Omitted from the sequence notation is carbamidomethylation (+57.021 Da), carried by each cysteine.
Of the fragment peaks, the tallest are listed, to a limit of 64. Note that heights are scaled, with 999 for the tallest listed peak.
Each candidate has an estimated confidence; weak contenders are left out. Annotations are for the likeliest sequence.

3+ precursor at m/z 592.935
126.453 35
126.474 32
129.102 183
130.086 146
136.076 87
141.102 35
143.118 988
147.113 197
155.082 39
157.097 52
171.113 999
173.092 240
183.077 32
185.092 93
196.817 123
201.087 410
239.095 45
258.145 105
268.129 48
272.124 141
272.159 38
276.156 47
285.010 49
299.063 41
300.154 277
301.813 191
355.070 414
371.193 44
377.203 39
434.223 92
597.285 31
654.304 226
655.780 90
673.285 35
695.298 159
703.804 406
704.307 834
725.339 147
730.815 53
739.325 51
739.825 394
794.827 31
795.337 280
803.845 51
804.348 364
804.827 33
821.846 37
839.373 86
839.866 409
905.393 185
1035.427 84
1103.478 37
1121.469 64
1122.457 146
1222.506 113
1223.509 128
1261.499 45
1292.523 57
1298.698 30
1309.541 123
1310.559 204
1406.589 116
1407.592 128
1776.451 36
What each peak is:
* 129.102 = y1-H2O+
* 130.086 = y1-NH3+
* 136.076 = imm(Y)
* 143.118 = a2+
* 147.113 = y1+
* 155.082 = int TA-H2O
* 157.097 = int PS-CO
* 171.113 = b2+
* 173.092 = int TA
* 183.077 = int AE-H2O
* 185.092 = int PS
* 201.087 = int AE
* 258.145 = y2-H2O+
* 272.124 = int AEA
* 272.159 = a3+
* 276.156 = y2+
* 300.154 = b3+
* 371.193 = b4+
* 377.203 = y3+
* 434.223 = y4+
* 597.285 = y5+
* 654.304 = y6+
* 695.298 = y14-NH3++
* 703.804 = y14++
* 725.339 = y7+
* 730.815 = y15-NH3++
* 739.325 = y15++
* 794.827 = y16-H2O++
* 795.337 = y16-NH3++
* 803.845 = y16++
* 839.373 = y17++
* 1103.478 = y11-H2O+
* 1121.469 = y11+
* 1222.506 = y12+
* 1223.509 = y12+ iso1
* 1292.523 = y13-NH3+
* 1309.541 = y13+
* 1406.589 = y14+
* 1407.592 = y14+ iso1
Likeliest peptide: VAEAPSTSEGTAGYGTEK, carrying a sodium ion in place of a proton (+21.982 Da) at an undetermined site - 90%

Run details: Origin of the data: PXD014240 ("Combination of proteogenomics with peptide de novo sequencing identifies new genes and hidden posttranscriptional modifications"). Species sampled: Sordaria macrospora. Experimental condition: strain: R19027 (wild type); genotype: wild type; genome: PRJNA391581; material: mycelium; time: 7 days; medium: BMM liquid medium; method: trypsin digestion, pH 8. Digest: trypsin.